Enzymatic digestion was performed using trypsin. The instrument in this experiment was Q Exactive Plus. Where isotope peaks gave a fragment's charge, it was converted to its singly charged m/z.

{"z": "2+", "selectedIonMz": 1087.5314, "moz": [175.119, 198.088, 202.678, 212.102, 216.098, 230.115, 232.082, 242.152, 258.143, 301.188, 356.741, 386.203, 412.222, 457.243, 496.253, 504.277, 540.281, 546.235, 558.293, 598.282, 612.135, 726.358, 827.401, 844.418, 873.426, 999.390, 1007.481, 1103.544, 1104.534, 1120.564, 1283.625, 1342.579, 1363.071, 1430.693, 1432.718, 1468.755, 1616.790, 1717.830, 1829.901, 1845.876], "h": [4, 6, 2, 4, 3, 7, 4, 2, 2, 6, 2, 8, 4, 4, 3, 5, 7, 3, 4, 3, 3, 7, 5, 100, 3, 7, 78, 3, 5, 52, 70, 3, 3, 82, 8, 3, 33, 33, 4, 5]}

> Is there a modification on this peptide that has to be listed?
No modifications to list.

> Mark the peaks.
175.119 (y(1)), 198.088 (b(3)-H2O), 212.102 (internal-PN), 216.098 (b(3)), 230.115 (internal-QT), 242.152 (internal-LQ), 258.143 (internal-SGL), 386.203 (internal-SGLQ), 457.243 (b(5)), 504.277 (y(4)), 540.281 (b(6)-H2O), 558.293 (b(6)), 726.358 (b(7)-H2O), 827.401 (y(7)-NH3), 844.418 (y(7)), 873.426 (b(8)-H2O), 1007.481 (y(8)), 1103.544 (y(9)-NH3), 1120.564 (y(9)), 1283.625 (y(10)), 1430.693 (y(11)), 1616.790 (y(12)), 1717.830 (y(13)), 1845.876 (y(14))

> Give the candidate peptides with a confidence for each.
ASGLQTWFYLYPNEEISR (secure, 99%)

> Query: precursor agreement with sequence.
Calculated m/z 1087.5313 implies an error of +0.1 ppm.

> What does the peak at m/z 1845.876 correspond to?
That's y(14) at m/z 1845.876, in other words the last 14 residues (QTWFYLYPNEEISR), charge 1+.